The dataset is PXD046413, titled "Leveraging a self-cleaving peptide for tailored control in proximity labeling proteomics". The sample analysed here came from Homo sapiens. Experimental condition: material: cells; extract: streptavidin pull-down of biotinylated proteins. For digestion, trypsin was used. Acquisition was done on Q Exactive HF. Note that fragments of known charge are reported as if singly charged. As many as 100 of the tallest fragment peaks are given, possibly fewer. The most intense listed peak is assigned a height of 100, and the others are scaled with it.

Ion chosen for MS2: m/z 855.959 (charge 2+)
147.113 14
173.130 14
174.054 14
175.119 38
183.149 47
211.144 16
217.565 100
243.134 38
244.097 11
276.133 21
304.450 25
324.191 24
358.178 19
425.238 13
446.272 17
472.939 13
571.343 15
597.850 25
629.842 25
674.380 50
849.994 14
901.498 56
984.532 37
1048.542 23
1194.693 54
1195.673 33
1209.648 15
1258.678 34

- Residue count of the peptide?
  Number of residues: 15.

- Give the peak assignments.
  175.119 (y1) | 446.272 (y4) | 674.380 (y6) | 901.498 (y8) | 1048.542 (y9) | 1258.678 (y11) | 629.842 (y11 2+) | 324.191 (b3) | 358.178 (internal-PLM(ox))

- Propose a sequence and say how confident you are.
    (pyro)-QVLEPLM(ox)NLEVTVAR (almost certain)